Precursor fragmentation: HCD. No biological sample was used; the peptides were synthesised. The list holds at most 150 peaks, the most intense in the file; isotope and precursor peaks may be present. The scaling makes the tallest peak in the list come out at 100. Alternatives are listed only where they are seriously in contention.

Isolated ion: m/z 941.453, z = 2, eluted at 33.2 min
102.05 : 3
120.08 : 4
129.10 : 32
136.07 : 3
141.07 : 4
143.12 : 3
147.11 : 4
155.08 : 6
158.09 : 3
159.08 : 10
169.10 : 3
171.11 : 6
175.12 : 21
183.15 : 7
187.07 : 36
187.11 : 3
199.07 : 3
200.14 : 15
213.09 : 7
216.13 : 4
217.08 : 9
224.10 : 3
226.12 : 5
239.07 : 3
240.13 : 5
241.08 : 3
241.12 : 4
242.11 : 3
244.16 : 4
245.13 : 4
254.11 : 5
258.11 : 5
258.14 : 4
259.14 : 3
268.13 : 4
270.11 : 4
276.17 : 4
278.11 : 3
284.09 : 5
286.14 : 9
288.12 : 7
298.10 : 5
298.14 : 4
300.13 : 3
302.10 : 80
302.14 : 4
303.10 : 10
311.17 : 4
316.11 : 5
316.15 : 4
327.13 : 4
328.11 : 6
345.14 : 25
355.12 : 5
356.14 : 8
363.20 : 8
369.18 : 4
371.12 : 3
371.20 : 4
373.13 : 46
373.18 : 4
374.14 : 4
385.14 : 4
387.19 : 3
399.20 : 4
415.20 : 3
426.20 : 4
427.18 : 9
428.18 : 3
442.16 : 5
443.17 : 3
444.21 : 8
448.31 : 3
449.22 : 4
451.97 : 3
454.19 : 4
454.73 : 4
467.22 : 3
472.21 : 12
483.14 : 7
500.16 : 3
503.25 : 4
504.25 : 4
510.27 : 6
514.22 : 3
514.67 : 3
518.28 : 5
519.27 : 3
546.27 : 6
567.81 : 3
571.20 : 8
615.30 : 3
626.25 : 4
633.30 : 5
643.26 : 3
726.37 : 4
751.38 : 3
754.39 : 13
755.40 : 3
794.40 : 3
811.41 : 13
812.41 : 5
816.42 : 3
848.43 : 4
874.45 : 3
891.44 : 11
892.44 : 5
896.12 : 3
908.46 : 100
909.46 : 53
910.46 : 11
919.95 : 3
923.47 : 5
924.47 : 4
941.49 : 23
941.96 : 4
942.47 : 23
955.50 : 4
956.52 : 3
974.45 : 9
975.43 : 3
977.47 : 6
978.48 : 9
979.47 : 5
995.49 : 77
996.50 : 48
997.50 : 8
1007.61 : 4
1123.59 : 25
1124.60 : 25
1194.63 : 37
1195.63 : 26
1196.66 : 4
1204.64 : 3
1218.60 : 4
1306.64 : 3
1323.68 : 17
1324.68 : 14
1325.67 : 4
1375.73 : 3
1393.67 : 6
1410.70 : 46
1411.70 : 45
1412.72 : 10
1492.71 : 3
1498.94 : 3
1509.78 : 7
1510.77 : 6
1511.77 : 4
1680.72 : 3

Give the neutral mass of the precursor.
First m/z − 1.00728, then × 2: 1880.891 Da.

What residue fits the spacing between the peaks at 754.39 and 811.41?
The gap amounts to 57.02; the matching residue is glycine (G) at residue mass 57.02.

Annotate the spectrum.
175.12 y1, 276.17 y2, 363.20 y3, 510.27 y4, 754.39 y6, 811.41 y7, 908.46 y8, 995.49 y9, 1123.59 y10, 1194.63 y11, 1323.68 y12, 1410.70 y13, 1509.78 y14, 848.43 y16 2+, 187.07 b2, 302.10 b3, 373.13 b4, 472.21 b5, 444.21 b9 2+, 974.45 b10, 158.09 y1-NH3, 259.14 y2-NH3, 891.44 y8-NH3, 978.48 y9-NH3, 1306.64 y12-NH3, 1393.67 y13-NH3, 284.09 b3-H2O, 355.12 b4-H2O, 454.19 b5-H2O, 159.08 a2, 345.14 a4, 143.12 internal-AV-CO, 155.08 internal-PG, 169.10 internal-VS-H2O, 171.11 internal-AV, 187.11 internal-VS, 199.07 internal-SE-H2O, 200.14 internal-AK, 216.13 internal-KS, 217.08 internal-SE, 224.10 internal-SPG-H2O, 242.11 internal-SPG, 245.13 internal-PF, 270.11 internal-SEA-H2O, 286.14 internal-DAV, 288.12 internal-SEA, 298.10 internal-EDA-H2O, 298.14 internal-VSE-H2O, 316.11 internal-EDA, 316.15 internal-VSE, 387.19 internal-AVSE, 399.20 internal-PGPF, 449.22 internal-GPFF, 546.27 internal-PGPFF, 633.30 internal-PGPFFS, 102.05 Imm-E, 120.08 Imm-F, 303.10 b3 isotope, 374.14 b4 isotope, 755.40 y6 isotope, 812.41 y7 isotope, 892.44 y8-NH3 isotope, 909.46 y8 isotope, 910.46 y8 2nd isotope, 996.50 y9 isotope, 997.50 y9 2nd isotope, 1124.60 y10 isotope, 1195.63 y11 isotope, 1324.68 y12 isotope, 1325.67 y12 2nd isotope, 1411.70 y13 isotope, 1510.77 y14 isotope, 1511.77 y14 2nd isotope

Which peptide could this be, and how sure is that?
GEDAVSEAKSPGPFFSTR
Match confidence: 99%
Also possible: none

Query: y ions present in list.
y1, y2, y3, y4, y6, y7, y8, y9, y10, y11, y12, y13, y14 and y16.